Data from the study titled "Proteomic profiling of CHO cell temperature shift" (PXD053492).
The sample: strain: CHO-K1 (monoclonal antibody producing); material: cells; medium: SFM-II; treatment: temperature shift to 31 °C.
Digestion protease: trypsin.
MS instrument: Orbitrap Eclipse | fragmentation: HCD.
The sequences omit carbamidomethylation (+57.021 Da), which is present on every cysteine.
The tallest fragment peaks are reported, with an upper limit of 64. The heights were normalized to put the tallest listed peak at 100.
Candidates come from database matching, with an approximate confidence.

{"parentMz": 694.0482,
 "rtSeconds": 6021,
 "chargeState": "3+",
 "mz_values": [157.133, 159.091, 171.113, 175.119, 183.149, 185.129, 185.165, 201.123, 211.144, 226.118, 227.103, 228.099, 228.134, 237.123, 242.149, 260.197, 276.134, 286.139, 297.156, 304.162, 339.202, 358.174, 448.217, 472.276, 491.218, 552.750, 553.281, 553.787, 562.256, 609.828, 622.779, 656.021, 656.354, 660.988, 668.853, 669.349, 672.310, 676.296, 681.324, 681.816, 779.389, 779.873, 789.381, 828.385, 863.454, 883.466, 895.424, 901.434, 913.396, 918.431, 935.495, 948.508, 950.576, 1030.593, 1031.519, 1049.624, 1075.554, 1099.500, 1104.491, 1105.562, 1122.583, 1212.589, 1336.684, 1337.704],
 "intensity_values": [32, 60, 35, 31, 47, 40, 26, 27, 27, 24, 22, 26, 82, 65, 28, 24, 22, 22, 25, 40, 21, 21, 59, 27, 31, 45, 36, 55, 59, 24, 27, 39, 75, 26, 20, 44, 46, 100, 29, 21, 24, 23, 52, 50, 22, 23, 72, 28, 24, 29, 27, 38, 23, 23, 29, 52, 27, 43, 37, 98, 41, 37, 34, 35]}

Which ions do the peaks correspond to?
{"y1": 175.119, "y4": 491.218, "y5": 562.256, "y6": 676.296, "y7": 789.381, "y8": 918.431, "y9": 1031.519, "y16 2+": 863.454, "y18 2+": 948.508, "b2": 185.129, "b10": 950.576, "b11": 1049.624, "y17-NH3 2+": 883.466, "a2": 157.133, "int(GPA)": 226.118, "int(DAV)": 286.139, "int(LGPA)": 339.202}

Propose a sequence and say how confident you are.
ALLGPALKDAVLELNASNDR (0.99)
Further peaks fit a co-eluting peptide: KLNNDENVDGLLVQLPLPEHIDER, 4+, precursor 693.36. Ions: y2 304.162, b7 828.385, y7 895.424, b10 1099.500, y9 1105.562, b11 1212.589